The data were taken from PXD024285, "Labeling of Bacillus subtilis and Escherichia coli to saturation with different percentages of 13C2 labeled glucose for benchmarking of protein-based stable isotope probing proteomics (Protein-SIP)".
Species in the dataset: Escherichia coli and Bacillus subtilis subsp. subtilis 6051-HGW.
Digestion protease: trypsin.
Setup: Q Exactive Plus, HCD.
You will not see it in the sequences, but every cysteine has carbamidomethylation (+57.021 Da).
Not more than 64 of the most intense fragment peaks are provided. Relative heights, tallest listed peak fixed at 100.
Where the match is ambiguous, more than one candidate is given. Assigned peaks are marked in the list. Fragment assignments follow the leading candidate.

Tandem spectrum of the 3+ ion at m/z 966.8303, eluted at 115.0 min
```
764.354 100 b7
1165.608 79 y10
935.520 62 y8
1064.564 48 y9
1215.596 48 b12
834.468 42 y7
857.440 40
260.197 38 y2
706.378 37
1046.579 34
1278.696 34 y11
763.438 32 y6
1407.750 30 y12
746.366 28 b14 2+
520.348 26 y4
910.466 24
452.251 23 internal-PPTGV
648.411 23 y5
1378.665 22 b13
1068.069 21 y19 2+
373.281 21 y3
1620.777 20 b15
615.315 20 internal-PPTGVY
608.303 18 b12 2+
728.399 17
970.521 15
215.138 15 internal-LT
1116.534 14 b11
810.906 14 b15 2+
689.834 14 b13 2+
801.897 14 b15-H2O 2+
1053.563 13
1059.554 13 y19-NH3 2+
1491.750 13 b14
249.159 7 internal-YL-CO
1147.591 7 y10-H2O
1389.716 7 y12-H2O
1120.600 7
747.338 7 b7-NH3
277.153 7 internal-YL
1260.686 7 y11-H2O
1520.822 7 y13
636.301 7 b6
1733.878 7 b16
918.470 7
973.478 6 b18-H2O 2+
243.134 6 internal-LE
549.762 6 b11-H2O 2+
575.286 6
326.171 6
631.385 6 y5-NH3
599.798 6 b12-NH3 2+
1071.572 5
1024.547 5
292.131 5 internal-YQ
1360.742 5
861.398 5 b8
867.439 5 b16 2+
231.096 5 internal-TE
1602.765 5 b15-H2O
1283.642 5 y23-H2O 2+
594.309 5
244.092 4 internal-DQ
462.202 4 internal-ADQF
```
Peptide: KADGTYQPPTGVYLELTETADQFILK
Probability correct: 99%
Alternative assignments: none found
Elemental formula: C132H204N30O43
Precursor error: -0.3 ppm
Matched intensity: 81%
Cleavages seen: 17 of 25
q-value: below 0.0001
Protein match: tRNA nuclease WapA (wapA, Q07833)
Residues: 976-1001
Organism: Bacillus subtilis
Residues the ladder does not order: K1-Y6, P9-G11, L25-K26